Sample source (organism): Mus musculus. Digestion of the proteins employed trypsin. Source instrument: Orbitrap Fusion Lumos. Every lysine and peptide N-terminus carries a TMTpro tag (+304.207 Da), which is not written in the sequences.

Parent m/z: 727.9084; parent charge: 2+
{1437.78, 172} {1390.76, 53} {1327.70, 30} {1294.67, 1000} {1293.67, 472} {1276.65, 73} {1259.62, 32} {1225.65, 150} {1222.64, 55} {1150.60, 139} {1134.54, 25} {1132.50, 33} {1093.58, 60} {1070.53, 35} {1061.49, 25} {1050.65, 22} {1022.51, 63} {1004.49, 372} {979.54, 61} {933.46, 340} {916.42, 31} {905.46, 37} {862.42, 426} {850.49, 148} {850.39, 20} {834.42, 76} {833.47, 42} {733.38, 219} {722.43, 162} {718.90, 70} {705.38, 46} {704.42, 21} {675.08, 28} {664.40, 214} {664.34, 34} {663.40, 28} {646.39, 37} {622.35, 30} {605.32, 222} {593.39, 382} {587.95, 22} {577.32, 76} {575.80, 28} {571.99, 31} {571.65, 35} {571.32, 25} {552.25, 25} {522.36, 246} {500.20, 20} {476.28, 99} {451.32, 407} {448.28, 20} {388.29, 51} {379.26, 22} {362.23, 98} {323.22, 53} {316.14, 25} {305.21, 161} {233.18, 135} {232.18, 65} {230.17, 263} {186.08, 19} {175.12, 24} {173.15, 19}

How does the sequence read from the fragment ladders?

The 2+ precursor ion, m/z 727.9084, has neutral mass 1453.802 Da.

y series, read from the C-terminus, starting from water plus a proton (19.018):
y1 451.32: +432.30 = K(+304.21)
y2 522.36: +71.04 = A
y3 593.39: +71.03 = A
y4 722.43: +129.04 = E
y5 850.49: +128.06 = Q
y6 979.54: +129.05 = E
y7 1093.58: +114.04 = N
What is left from the last y ion to MH+: 361.23 = G with the terminal +304.21

Starting from a proton (1.007), the b series reads from the N-terminus:
b1 362.23: +361.22 = G with the terminal +304.21
b2 476.28: +114.05 = N
b3 605.32: +129.04 = E
b4 733.38: +128.06 = Q
b5 862.42: +129.04 = E
b6 933.46: +71.04 = A
b7 1004.49: +71.03 = A
Difference between MH+ less water and the last b ion: 432.31 = K(+304.21)

GNEQEAAK, calculated mass 1453.802 Da, is the peptide that was matched.

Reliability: almost certain
Annotation: b5 = 862.42, y1 = 451.32, y3 = 593.39, b7 = 1004.49, b6 = 933.46, y2 = 522.36, b3 = 605.32, b4 = 733.38, y4 = 722.43, tag ion = 305.21, y5 = 850.49, b2 = 476.28, b1 = 362.23, a5 = 834.42, a3 = 577.32, precursor-H2O^2+ = 718.90, y6 = 979.54, y7 = 1093.58, a4 = 705.38, y5-NH3 = 833.47, a6 = 905.46, b6-NH3 = 916.42, y4-H2O = 704.42, a2 = 448.28